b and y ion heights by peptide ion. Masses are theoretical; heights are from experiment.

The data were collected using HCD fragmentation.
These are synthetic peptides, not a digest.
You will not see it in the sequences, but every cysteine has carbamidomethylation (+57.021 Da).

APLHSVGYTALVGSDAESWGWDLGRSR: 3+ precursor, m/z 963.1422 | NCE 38
169.097=450 (b(2))
175.119=680 (y(1))
262.151=250 (y(2))
294.682=600 (y(5)++)
419.240=210 (b(4))
475.274=110 (y(4))
506.272=190 (b(5))
588.358=1000 (y(5))
605.341=130 (b(6))
610.302=250 (y(10)++)
703.385=90 (y(6))
710.342=630 (y(12)++)
889.416=110 (y(16)++)
981.477=80 (y(18)++)
997.510=120 (b(10))
1032.001=140 (y(19)++)
1113.532=100 (y(20)++)
1132.565=100 (y(9))
1142.043=320 (y(21)++)
1191.577=210 (y(22)++)
1219.597=120 (y(10))
1235.093=280 (y(23)++)
1235.587=380 (b(24)++)
1303.623=90 (y(24)++)
1419.676=120 (y(12))

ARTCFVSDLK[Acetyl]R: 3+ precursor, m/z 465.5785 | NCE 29
175.119=110 (y(1))
229.658=10 (y(3)++)
245.116=30 (b(4)++)
318.650=50 (b(5)++)
329.193=10 (b(3))
330.687=20 (y(5)++)
345.224=70 (y(2))
368.184=10 (b(6)++)
411.700=20 (b(7)++)
458.309=270 (y(3))
489.224=360 (b(4))
573.336=180 (y(4))
636.292=560 (b(5))
660.367=1000 (y(5))
735.361=90 (b(6))
759.436=110 (y(6))
937.420=20 (b(8))

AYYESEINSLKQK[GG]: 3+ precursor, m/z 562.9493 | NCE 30
235.108=940 (b(2))
261.156=430 (y(1))
359.216=50 (y(5)++)
389.214=350 (y(2))
398.171=170 (b(3))
416.238=50 (y(6)++)
472.780=80 (y(7)++)
517.309=820 (y(3))
527.214=70 (b(4))
537.301=20 (y(8)++)
580.817=170 (y(9)++)
614.246=30 (b(5))
630.393=390 (y(4))
645.338=120 (y(10)++)
717.425=670 (y(5))
726.870=250 (y(11)++)
743.288=60 (b(6))
831.468=1000 (y(6))
944.552=320 (y(7))
1073.595=70 (y(8))
1160.627=260 (y(9))
1289.670=30 (y(10))

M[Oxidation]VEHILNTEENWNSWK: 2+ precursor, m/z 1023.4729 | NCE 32
147.113=230 (y(1))
247.111=260 (b(2))
333.192=430 (y(2))
376.154=380 (b(3))
420.224=490 (y(3))
477.739=20 (b(8)++)
513.213=1000 (b(4))
534.267=470 (y(4))
606.782=20 (b(10)++)
626.297=590 (b(5))
663.803=20 (b(11)++)
720.346=240 (y(5))
739.381=300 (b(6))
756.843=50 (b(12)++)
813.865=20 (b(13)++)
834.389=250 (y(6))
835.900=200 (y(13)++)
853.424=160 (b(7))
857.380=30 (b(14)++)
900.421=80 (y(14)++)
949.955=20 (y(15)++)
954.471=60 (b(8))
963.432=170 (y(7))
1083.514=90 (b(9))
1092.474=130 (y(8))
1193.522=190 (y(9))
1212.557=80 (b(10))
1307.565=400 (y(10))
1326.599=160 (b(11))
1420.649=750 (y(11))
1512.679=40 (b(12))
1533.733=220 (y(12))
1670.792=80 (y(13))
1713.754=30 (b(14))
1799.835=30 (y(14))

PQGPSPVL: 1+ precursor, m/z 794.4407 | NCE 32
226.119=360 (b(2))
231.170=40 (y(2))
283.140=240 (b(3))
328.223=1000 (y(3))
415.255=120 (y(4))
467.225=440 (b(5))
512.308=240 (y(5))
564.278=70 (b(6))
569.329=480 (y(6))
663.346=410 (b(7))
697.388=90 (y(7))

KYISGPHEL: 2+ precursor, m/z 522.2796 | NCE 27
132.102=80 (y(1))
261.145=60 (y(2))
292.166=160 (b(2))
392.211=340 (b(7)++)
398.203=50 (y(3))
405.250=190 (b(3))
456.732=530 (b(8)++)
492.282=70 (b(4))
495.256=130 (y(4))
549.303=60 (b(5))
552.278=210 (y(5))
639.310=680 (y(6))
646.356=50 (b(6))
752.394=870 (y(7))
783.415=300 (b(7))
915.457=1000 (y(8))